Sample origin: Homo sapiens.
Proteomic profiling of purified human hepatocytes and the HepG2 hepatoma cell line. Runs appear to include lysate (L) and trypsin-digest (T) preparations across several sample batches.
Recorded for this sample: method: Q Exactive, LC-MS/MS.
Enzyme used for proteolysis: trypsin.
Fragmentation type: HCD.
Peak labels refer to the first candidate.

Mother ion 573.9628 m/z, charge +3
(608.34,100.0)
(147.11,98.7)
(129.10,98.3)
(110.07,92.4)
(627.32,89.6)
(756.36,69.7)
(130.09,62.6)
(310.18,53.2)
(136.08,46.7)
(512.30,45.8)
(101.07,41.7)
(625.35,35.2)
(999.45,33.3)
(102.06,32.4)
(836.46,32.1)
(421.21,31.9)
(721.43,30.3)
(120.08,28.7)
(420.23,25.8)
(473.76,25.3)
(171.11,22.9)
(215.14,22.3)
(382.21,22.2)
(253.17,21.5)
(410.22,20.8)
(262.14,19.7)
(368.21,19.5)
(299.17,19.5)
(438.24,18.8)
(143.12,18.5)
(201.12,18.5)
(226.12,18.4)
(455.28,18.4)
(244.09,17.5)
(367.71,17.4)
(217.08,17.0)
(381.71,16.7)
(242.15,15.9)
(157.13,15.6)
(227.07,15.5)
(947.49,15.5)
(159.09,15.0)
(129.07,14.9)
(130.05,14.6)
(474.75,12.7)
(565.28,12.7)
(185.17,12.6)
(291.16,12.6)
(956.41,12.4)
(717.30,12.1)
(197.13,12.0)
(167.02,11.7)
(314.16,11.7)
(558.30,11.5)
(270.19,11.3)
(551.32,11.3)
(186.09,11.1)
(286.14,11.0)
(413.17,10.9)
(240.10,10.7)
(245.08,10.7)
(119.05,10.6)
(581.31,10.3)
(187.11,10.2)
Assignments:
* 147.11 = y1 +K
* 310.18 = y2 +Y
* 438.24 = y3 +Q
* 551.32 = y4 +I
* 608.34 = y5 +G
* 721.43 = y6 +L
* 836.46 = y7 +D
* 270.19 = b2 +LR
* 455.28 = b4 +NA
* 512.30 = b5 +G
* 627.32 = b6 +N(deam)
* 314.16 = b6^2
* 756.36 = b7 +E
* 999.45 = b9 +QD
* 129.10 = y1-18
* 130.09 = y1-17
* 420.23 = y3-18
* 421.21 = y3-17
* 410.22 = y7-17^2
* 947.49 = y8-17
* 473.76 = y8-18^2
* 253.17 = b2-17
* 129.07 = int(AG)
* 143.12 = int(LG-28)
* 171.11 = int(LG)
* 186.09 = int(NA)
* 217.08 = int(N(deam)E-28)
* 227.07 = int(N(deam)E-18)
* 242.15 = int(IQ)
* 244.09 = int(QD)
* 245.08 = int(N(deam)E)
* 286.14 = int(DLG)
* 299.17 = int(GIQ)
* 101.07 = imm(Q)
* 102.06 = imm(E)
* 136.08 = imm(Y)
Proposed sequence: LRNAGN(deam)EQDLGIQYK, very strong, 98%
Modified residues: deamidation on N6
Elemental formula: C73H118N22O26
Theoretical neutral mass: 1718.8588 Da
Error: +4.5 ppm
Protein match: Catenin alpha-1 (CTNNA1, P35221)
Protein positions: 164-178
Taxon: Homo sapiens